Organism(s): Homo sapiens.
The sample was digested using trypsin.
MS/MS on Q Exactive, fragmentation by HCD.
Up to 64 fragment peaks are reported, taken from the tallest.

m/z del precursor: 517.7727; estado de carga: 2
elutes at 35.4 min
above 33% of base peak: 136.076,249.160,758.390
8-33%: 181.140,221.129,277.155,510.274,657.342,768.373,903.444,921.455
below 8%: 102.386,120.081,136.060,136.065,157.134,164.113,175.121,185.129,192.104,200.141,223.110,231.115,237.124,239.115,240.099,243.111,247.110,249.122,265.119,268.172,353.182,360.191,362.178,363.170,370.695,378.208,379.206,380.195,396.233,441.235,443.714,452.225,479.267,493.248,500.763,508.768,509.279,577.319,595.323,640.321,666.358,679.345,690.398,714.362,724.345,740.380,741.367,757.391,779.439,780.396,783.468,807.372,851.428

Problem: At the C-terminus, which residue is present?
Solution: R, arginine.

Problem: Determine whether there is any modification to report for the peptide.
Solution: Yes. The peptide carries the following: a heavy SILAC label on R8.

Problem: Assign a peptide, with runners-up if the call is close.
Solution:
* IYTFNQSR[Label:13C(6)] 99%

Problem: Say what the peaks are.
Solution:
120.081 → F immonium
136.076 → Y immonium
164.113 → y1-NH3
181.140 → y1
221.129 → internal-TF-CO
231.115 → internal-TF-H2O
237.124 → internal-YT-CO
243.111 → internal-NQ
247.110 → internal-YT-H2O
249.122 → internal-TF
249.160 → a2
265.119 → internal-YT
268.172 → y2
277.155 → b2
360.191 → b3-H2O
363.170 → internal-TFN
370.695 → y6-H2O 2+
379.206 → y3-NH3
396.233 → y3
452.225 → y7-H2O 2+
493.248 → y4-NH3
508.768 → precursor-H2O 2+
510.274 → y4
640.321 → y5-NH3
657.342 → y5
740.380 → y6-H2O
741.367 → y6-NH3
758.390 → y6
903.444 → y7-H2O
921.455 → y7